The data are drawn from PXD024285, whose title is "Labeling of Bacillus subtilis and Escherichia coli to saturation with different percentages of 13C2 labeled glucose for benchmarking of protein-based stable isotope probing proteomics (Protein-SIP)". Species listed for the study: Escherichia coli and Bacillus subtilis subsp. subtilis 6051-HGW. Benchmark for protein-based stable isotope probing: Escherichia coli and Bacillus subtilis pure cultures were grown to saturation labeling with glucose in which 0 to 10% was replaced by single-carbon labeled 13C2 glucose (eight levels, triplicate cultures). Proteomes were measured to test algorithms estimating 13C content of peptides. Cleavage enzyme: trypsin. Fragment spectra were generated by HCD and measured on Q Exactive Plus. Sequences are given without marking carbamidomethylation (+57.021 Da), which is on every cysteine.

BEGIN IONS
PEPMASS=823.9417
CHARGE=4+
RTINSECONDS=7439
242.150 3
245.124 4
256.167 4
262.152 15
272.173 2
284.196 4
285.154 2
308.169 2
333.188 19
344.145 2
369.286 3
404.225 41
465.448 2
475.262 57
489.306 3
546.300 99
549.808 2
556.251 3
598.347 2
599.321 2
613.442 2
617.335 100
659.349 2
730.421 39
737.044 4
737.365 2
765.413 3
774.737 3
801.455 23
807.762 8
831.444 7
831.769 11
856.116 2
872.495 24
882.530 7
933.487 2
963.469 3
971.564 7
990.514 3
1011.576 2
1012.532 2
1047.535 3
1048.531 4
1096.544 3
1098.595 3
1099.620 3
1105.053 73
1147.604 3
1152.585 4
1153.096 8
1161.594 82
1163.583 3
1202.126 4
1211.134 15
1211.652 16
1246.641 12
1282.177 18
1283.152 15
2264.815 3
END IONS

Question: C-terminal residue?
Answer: The residue is arginine (R).

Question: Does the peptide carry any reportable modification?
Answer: No reportable modification.

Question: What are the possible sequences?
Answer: IGIIKELDESPDGIHTFLDDIVAALAAAAASR
Posterior probability: 0.99

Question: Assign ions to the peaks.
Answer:
242.15 int. VAA
245.12 y2-NH3
256.17 int. AAL
262.15 y2
284.20 b3
285.15 int. AAAA
333.19 y3
344.15 int. LDD
404.23 y4
475.26 y5
546.30 y6
549.81 b10 2+
599.32 y7-H2O
617.34 y7
730.42 y8
737.04 b20 3+
774.74 b21 3+
801.46 y9
807.76 b22 3+
831.44 b23 3+
872.50 y10
882.53 b8
933.49 b17 2+
971.56 y11
1011.58 b9
1047.54 b19 2+
1096.54 b20-NH3 2+
1098.60 b10
1105.05 b20 2+
1152.59 b21-H2O 2+
1153.10 b21-NH3 2+
1161.59 b21 2+
1202.13 b22-H2O 2+
1211.13 b22 2+
1246.64 b23 2+
1282.18 b24 2+

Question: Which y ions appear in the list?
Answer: y2, y3, y4, y5, y6, y7, y8, y9, y10 and y11.

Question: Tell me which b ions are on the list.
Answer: b3, b8, b9, b10, b17, b19, b20, b21, b22, b23 and b24.